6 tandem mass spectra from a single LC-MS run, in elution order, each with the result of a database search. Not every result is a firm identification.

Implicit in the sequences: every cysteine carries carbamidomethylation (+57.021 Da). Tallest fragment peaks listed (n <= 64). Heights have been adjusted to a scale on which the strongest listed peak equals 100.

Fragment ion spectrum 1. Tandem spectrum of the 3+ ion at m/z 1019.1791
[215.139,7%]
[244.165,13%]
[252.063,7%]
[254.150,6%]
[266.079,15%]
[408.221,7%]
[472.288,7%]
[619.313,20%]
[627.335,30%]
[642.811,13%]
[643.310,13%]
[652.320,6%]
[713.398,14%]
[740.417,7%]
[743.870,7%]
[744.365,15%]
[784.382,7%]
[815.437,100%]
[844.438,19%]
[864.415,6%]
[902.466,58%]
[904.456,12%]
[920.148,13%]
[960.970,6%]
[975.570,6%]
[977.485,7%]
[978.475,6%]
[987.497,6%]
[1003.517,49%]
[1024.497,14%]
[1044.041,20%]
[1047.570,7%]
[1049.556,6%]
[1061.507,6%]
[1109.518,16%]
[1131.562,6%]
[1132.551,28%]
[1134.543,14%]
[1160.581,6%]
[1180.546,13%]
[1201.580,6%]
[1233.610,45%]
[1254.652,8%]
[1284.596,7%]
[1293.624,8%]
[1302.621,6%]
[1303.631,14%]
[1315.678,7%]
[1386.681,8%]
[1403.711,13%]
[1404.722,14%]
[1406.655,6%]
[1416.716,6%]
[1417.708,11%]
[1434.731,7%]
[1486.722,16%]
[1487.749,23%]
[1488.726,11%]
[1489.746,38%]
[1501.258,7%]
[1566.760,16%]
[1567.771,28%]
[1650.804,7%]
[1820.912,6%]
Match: IITTFHMPEMTIAYGLTETSPVTNQTR selected as M+3
Probability: 0.90
Next best: n/a
Modifications: none
Chemical formula: C134H214N34O43S2
Monoisotopic mass: 3051.5045 Da
Neutral mass: 3054.515 Da (M+3 peak)
Residues whose order the peaks leave open: I1-H6, P8-M10, I12-A13, G15-L16, P21-V22, T23-R27
Peak labels:
619.313  y(5)
815.437  y(7)
408.221  y(7)++
902.466  y(8)
1003.517  y(9)
1132.551  y(10)
1233.610  y(11)
1403.711  y(13)
1566.760  y(14)
713.398  b(6)
844.438  b(7)
1201.580  b(10)
1302.621  b(11)
1486.722  b(13)
743.870  b(13)++
960.970  b(17)++
1386.681  y(13)-NH3
1303.631  y(23)-H2O++
1284.596  b(11)-H2O
642.811  b(11)-H2O++
215.139  internal IT
643.310  internal PEMTIA
744.365  b(13)++ isotope
1404.722  y(13) isotope
1567.771  y(14) isotope

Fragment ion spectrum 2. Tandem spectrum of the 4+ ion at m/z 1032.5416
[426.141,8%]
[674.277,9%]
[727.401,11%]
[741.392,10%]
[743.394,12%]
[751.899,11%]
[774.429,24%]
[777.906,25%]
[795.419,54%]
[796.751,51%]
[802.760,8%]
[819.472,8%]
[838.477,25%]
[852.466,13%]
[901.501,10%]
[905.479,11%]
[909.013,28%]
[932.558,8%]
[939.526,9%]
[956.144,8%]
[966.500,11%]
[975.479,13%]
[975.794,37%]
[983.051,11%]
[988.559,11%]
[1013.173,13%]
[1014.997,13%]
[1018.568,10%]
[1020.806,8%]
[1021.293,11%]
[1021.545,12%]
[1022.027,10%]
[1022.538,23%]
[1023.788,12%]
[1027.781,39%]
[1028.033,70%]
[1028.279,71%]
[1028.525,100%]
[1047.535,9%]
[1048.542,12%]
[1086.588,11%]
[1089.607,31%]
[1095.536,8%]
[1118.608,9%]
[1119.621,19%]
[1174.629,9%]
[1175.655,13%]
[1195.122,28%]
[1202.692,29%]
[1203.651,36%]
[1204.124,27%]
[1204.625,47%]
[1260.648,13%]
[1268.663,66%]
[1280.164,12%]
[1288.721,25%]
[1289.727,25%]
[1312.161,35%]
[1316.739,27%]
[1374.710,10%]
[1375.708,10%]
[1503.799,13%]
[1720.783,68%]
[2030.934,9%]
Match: IDRPSGIVTFSSNKSPNEILNEWSHNLTTLMQLLNR selected as M+2
Probability: 0.90
Next best: n/a
Modifications: none
Chemical formula: C180H290N52O57S
Monoisotopic mass: 4124.1113 Da
Neutral mass: 4126.137 Da (M+2 peak)
Residues whose order the peaks leave open: I1-V8, P16-I19, L20-S24, T29-L30, M31-R36
Peak labels:
774.429  y(6)
988.559  y(8)
1089.607  y(9)
1202.692  y(10)
1316.739  y(11)
727.401  y(12)++
1268.663  y(21)++
1312.161  y(22)++
838.477  b(8)
939.526  b(9)
1086.588  b(10)
1260.648  b(12)
1374.710  b(13)
751.899  b(14)++
795.419  b(15)++
1022.027  b(19)++
743.394  b(14)-NH3++
1027.781  parent-NH3++++
1375.708  parent+++
1028.033  parent-NH3++++ isotope
1028.279  parent-NH3++++ 2nd isotope
1028.525  parent-NH3++++ 3rd isotope

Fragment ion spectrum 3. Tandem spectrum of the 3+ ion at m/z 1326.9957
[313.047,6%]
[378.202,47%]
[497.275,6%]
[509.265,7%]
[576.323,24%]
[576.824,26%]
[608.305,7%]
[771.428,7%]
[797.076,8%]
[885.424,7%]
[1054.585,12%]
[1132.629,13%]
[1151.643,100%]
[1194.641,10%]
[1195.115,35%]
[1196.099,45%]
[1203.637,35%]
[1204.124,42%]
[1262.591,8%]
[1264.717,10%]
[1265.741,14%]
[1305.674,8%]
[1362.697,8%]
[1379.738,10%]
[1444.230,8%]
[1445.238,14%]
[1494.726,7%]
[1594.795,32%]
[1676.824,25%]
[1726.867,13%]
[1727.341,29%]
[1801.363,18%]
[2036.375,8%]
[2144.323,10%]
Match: TYLFTYN[Deamidated]SVYDSLSLHTLAEMFDLPPSVVHSTISK selected as M+2
Probability: 0.80
Next best: TYLFTYNSVYDSLSLHTLAEMFDLPPSVVHSTISK selected as M+3 [0.10]
The extra dalton could be deamidation or an isotope peak.
Neutral mass: 3977.965 Da (M+2 peak)
Peak labels for the first candidate:
771.428  y(7)
1054.585  y(10)
1151.643  y(11)
576.323  y(11)++
1264.717  y(12)
1379.738  y(13)
1362.697  y(25)++
1444.230  y(26)++
1594.795  y(29)++
1726.867  y(31)++
378.202  b(3)
608.305  b(5)-H2O
576.824  y(11)++ isotope

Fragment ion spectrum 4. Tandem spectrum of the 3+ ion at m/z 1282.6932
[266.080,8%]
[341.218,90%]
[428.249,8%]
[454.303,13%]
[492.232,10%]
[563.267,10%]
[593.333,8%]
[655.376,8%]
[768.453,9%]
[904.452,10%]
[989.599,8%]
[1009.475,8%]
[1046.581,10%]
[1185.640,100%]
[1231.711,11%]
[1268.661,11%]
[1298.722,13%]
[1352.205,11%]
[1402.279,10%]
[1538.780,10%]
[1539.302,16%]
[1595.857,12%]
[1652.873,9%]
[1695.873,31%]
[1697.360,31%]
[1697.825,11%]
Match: LNIISNLDCVNQVIGVHQLSQSLLPAIVELAEDTK selected as M+2
Probability: 0.80
Next best: LNIISNLDCVN[Deamidated]QVIGVHQLSQSLLPAIVELAEDTK selected as M+1 [0.05]
The extra dalton could be deamidation or an isotope peak.
Neutral mass: 3845.058 Da (M+2 peak)
Peak labels for the first candidate:
492.232  y(4)
563.267  y(5)
904.452  y(8)
1185.640  y(11)
593.333  y(11)++
1298.722  y(12)
1046.581  y(19)++
1538.780  y(28)++
1695.873  y(31)++
341.218  b(3)
454.303  b(4)
655.376  b(6)
768.453  b(7)
428.249  internal NIIS

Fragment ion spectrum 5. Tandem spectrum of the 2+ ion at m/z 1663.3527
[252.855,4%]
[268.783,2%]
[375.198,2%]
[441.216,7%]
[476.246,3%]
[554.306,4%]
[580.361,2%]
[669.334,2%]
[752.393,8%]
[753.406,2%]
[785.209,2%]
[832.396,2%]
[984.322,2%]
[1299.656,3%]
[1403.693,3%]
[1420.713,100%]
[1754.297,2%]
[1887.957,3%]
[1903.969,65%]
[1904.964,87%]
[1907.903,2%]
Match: GERSNEGIVLAQHVIRCPVMQSTSSITEAR
Probability: 0.35
Next best: n/a
Neutral mass: 3324.691 Da
Peak labels:
375.198  y(3)
476.246  y(4)

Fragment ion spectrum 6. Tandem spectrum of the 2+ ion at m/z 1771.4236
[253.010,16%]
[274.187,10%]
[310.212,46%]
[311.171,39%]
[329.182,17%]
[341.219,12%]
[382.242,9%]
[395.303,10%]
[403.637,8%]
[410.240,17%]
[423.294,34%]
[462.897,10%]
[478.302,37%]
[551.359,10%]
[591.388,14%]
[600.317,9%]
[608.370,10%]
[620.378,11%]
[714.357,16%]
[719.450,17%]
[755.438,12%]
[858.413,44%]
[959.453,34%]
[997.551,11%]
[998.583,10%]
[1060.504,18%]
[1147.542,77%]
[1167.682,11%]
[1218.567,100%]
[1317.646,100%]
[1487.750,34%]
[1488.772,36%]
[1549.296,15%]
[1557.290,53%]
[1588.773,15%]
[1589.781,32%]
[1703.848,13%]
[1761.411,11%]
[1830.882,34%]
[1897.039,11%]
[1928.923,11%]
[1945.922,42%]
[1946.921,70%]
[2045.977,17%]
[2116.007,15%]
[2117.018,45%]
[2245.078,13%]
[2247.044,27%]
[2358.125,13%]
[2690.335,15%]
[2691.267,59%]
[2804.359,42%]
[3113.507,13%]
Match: IQSVPLVIGQFLEAVDQN[Deamidated]TGIVASTTGSNYYVR selected as M+1
Probability: 0.55
Next best: IQSVPLVIGQ[Deamidated]FLEAVDQNTGIVASTTGSNYYVR selected as M+1 [0.30]
Neutral mass: 3540.833 Da (M+1 peak)
Peak labels for the first candidate:
274.187  y(2)
600.317  y(4)
714.357  y(5)
858.413  y(7)
959.453  y(8)
1060.504  y(9)
1147.542  y(10)
1218.567  y(11)
1317.646  y(12)
1487.750  y(14)
1588.773  y(15)
1703.848  y(16)
1946.921  y(18)
2045.977  y(19)
2117.018  y(20)
2691.267  y(25)
2804.359  y(26)
1557.290  y(29)++
329.182  b(3)
1928.923  y(18)-H2O
311.171  b(3)-H2O
410.240  b(4)-H2O
620.378  b(6)-H2O
719.450  b(7)-H2O
310.212  internal VPL
341.219  internal GIVA
423.294  internal PLVI
1589.781  y(15) isotope

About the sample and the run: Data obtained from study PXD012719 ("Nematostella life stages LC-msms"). Species sampled: Nematostella vectensis. For digestion, trypsin was used. Acquisition details: instrument Q Exactive, fragmentation HCD.